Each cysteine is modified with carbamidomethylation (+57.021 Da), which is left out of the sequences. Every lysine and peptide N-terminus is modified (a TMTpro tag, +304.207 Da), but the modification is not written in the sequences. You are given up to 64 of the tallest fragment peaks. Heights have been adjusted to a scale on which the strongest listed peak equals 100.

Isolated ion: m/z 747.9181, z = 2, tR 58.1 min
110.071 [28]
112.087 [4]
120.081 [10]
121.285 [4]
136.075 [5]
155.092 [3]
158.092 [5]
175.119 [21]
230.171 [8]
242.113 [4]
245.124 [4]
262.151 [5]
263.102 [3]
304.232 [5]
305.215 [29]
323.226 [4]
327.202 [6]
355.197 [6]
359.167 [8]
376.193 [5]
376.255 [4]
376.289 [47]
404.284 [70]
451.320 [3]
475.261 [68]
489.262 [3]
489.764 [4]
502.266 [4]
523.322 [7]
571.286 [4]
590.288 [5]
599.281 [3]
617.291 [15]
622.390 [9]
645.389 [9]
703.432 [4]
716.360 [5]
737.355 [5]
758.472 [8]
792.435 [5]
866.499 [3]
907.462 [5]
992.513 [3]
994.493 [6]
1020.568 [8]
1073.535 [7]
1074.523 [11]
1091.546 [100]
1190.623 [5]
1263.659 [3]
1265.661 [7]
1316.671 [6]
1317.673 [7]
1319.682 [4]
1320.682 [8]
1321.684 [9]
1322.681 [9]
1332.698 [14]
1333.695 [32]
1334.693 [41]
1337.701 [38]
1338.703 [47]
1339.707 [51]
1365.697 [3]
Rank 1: VPSGIFDVNSR 0.99
PTMs: only the fixed ones
Molecular formula: C60[13C]7H108N16[15N]2O20
Precursor mass error: +3.6 ppm
Cleavages seen: 10 of 10
Stretches of unproven order: none
Peak assignments:
y1	175.119
y2	262.151
y3	376.193
y4	475.261
y5	590.288
y6	737.355
y8	907.462
y9	994.493
y10	1091.546
b1	404.284
b4	645.389
b5	758.472
b7	1020.568
y1-NH3	158.092
y2-NH3	245.124
y3-NH3	359.167
y10-H2O	1073.535
y10-NH3	1074.523
a1	376.289
internal-PSG	242.113
internal-FD	263.102
internal-PSGI	355.197
internal-PSGIF	502.266
internal-PSGIFD	617.291
immonium R-NH3	112.087
immonium F	120.081
intact tag	305.215

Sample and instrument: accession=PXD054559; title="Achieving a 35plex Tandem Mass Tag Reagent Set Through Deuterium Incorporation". Species sampled: Homo sapiens. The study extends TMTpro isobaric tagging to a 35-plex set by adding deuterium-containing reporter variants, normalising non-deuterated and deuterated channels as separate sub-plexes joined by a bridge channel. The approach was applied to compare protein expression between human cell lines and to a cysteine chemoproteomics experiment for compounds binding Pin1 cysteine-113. Cell lysis in 8 M urea/EPPS, reduction (TCEP), alkylation (iodoacetamide), chloroform-methanol precipitation, Lys-C/trypsin digestion, TMTpro/TMTproD labelling with bridge channel, pooling, Sep-Pak desalting; Orbitrap Exploris 480 / Eclipse LC-MS/MS. Conditions of this sample: material: cells. For digestion, trypsin was used. Fragmented using HCD.